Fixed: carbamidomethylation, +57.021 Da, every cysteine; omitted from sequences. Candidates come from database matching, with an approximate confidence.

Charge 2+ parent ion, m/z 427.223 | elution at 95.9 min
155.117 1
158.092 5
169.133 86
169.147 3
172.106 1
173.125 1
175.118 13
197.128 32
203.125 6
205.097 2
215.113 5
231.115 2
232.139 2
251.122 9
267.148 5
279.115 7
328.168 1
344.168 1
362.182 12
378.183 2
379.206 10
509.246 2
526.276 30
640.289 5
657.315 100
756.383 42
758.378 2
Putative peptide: PVMFFGR, 99%
Theoretical neutral mass: 852.4316 Da
Explained intensity: 95%
Cleavages seen: 6 of 6
What each peak is: y5 (657.315), a2 (169.133), y6 (756.383), b2 (197.128), y4 (526.276), y1 (175.118), y3-NH3 (362.182), y3 (379.206), internal-MF-CO (251.122), internal-MF (279.115), y2-NH3 (215.113), y5-NH3 (640.289), y1-NH3 (158.092), internal-VMF (378.183), internal-VM (231.115), y2 (232.139), y4-NH3 (509.246), internal-FG (205.097), b3 (328.168)

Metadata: Cleavage enzyme: trypsin. The experiment used Q Exactive as its mass spectrometer.